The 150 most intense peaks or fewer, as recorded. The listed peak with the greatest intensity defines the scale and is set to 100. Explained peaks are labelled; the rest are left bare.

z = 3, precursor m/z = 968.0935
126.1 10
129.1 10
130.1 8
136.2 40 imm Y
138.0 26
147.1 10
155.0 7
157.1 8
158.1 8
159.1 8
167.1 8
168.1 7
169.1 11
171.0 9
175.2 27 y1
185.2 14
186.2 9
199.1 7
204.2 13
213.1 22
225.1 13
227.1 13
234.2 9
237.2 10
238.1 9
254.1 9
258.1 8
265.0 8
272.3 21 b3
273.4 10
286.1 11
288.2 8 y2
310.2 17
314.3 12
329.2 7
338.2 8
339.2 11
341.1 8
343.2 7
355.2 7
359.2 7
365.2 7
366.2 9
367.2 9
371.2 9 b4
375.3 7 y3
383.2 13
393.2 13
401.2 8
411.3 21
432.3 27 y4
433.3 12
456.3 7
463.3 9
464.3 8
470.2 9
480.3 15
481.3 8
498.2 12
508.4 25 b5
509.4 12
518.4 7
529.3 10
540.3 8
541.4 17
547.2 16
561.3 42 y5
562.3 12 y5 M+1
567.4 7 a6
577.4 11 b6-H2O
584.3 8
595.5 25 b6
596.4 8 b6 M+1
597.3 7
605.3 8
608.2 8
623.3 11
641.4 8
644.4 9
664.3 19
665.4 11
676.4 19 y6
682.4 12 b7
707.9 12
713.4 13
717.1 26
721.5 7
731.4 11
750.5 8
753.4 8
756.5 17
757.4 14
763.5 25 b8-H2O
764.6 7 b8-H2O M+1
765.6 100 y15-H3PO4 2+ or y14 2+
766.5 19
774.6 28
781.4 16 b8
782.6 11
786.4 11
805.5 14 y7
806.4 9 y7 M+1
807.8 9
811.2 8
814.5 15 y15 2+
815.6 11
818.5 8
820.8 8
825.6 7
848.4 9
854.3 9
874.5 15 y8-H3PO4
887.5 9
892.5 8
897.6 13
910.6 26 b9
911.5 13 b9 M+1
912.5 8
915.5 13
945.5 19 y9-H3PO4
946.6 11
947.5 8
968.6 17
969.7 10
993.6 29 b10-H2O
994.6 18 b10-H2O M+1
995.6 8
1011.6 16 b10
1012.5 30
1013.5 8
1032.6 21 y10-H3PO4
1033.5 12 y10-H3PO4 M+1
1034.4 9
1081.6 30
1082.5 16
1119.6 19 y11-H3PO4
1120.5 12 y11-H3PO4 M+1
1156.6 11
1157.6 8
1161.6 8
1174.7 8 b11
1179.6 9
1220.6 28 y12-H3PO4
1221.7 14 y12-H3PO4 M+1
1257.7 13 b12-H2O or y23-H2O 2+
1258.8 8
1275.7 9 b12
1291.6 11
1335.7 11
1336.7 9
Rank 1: SALVHSSVETYTPPDTSSAS[Phospho]EDEGSLR - 0.90; SALVHSSVETYTPPDTSS[Phospho]ASEDEGSLR - 0.05
Mods: phosphorylation on S20
Elemental formula: C117H185N32O52P
Monoisotopic mass: 2901.2553 Da
Precursor mass error: +1.2 ppm
Matched intensity: 38%
Cleavages seen: 17 of 26
From protein: Disco-interacting protein 2 homolog A (Dip2a, Q8BWT5)
Position in protein: 81-107
Taxon: Mus musculus
Neutral mass: 2901.259 Da

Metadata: Source organism: Mus musculus. Recorded on Orbitrap Fusion Lumos. The fragment scans are low resolution (about ±0.5 m/z).